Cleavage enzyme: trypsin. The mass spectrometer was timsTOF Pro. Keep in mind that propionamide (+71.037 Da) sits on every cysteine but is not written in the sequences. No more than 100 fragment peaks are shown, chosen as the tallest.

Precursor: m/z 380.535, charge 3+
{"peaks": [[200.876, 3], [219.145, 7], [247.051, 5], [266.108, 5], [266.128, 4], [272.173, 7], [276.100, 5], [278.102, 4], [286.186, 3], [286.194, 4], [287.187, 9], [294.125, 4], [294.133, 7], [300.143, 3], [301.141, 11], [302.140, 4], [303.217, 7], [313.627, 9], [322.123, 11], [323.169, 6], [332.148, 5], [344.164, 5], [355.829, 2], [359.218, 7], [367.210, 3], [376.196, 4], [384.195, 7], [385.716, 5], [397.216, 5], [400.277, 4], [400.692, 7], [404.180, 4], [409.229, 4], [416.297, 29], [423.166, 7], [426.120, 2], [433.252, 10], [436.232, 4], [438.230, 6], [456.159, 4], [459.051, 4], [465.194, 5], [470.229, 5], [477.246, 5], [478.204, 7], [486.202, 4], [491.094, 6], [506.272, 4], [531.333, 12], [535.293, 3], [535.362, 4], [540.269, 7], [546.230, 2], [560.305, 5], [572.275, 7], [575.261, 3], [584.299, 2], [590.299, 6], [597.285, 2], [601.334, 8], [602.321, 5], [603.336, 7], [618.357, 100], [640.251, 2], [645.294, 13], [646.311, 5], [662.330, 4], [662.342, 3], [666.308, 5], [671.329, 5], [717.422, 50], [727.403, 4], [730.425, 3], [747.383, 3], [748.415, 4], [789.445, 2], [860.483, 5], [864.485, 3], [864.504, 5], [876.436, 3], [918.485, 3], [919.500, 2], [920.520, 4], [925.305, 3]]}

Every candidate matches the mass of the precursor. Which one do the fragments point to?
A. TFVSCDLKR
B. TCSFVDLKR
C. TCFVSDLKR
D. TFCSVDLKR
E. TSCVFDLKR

Result: C, TCFVSDLKR.

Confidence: 99%
Matched peaks:
- 276.10: b2
- 286.19: y2-NH3
- 303.22: y2
- 359.22: y6 2+
- 416.30: y3
- 423.17: b3
- 531.33: y4
- 601.33: y5-NH3
- 618.36: y5
- 717.42: y6
- 864.49: y7